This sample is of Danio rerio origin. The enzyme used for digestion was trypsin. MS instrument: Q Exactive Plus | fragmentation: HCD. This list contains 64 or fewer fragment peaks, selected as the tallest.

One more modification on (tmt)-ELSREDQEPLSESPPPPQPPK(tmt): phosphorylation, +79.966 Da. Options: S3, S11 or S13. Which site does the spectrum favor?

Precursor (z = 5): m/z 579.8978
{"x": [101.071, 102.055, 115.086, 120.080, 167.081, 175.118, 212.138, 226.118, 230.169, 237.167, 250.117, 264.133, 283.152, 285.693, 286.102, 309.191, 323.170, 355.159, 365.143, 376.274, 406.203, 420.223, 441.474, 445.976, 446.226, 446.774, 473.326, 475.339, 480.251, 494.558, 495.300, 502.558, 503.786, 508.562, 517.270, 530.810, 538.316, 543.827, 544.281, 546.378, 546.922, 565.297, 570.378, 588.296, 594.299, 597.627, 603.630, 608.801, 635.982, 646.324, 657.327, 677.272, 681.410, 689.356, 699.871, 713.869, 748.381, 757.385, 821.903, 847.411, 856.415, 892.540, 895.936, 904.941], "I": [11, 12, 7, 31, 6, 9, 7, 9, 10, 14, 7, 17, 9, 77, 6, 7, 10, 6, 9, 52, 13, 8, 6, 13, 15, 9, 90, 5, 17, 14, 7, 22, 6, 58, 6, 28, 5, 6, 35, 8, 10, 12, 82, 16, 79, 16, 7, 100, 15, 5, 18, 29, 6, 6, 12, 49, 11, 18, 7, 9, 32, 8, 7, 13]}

The modification resides on S13; written in full, (tmt)-ELSREDQEPLSES(ph)PPPPQPPK(tmt). When tested against b11^2 at 757.385 and b12^2 at 821.903, the placement at S13 holds and the placement at S11 does not. Ion evidence (b7^2 at 544.281, b8^2 at 608.801 and b10^2 at 713.869) fits S13, not S3.

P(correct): 95%
Matched peaks: 376.274 (y1), 473.326 (y2), 237.167 (y2^2), 570.378 (y3), 285.693 (y3^2), 892.540 (y6), 446.774 (y6^2), 495.300 (y7^2), 543.827 (y8^2), 480.251 (b6^2), 544.281 (b7^2), 608.801 (b8^2), 657.327 (b9^2), 713.869 (b10^2), 757.385 (b11^2), 821.903 (b12^2), 681.410 (y4-NH3), 748.381 (b11-H2O^2), 856.415 (b13-H3PO4^2), 226.118 (int PQ), 323.170 (int PPQ), 355.159 (int QEP), 420.223 (int PPPQ), 101.071 (immonium Q), 102.055 (immonium E), 230.169 (whole tag)